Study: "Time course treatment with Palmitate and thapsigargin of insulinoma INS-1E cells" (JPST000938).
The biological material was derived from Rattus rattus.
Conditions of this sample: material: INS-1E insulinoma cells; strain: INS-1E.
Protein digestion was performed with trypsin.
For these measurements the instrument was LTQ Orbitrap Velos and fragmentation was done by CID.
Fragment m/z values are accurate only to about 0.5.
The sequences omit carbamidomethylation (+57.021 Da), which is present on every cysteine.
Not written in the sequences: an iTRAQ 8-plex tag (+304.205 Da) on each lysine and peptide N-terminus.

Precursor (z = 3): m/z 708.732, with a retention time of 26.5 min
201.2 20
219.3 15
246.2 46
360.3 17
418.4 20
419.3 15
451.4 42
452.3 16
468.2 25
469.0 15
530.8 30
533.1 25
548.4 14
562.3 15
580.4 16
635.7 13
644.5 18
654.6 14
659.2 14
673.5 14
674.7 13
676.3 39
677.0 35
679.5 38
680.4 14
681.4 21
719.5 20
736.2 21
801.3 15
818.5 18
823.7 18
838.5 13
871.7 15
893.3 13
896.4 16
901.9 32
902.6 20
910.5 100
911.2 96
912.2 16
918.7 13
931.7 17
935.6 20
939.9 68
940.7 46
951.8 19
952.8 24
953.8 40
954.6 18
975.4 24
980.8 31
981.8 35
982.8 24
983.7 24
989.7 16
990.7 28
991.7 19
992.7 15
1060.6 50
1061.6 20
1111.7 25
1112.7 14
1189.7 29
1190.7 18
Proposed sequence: REEVLEEGAKEAR (0.99)
Modified residues: only the fixed ones; Formula: C76[13C]14H154N26[15N]2O30; Intensity explained: 25%; Bond coverage: 5 of 12; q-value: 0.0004; Stretches of unproven order: R1-E3, L5-E6, G8-E11, A12-R13
Fragment ions: y2 246.2; b3(2+) 360.3; y6(2+) 468.2; b6(2+) 530.8; y7(2+) 533.1; a2 562.3; b3 719.5; b4 818.5; y6 935.6; b11(2+) 939.9; b6 1060.6; b6+i 1061.6; b7 1189.7; b7+i 1190.7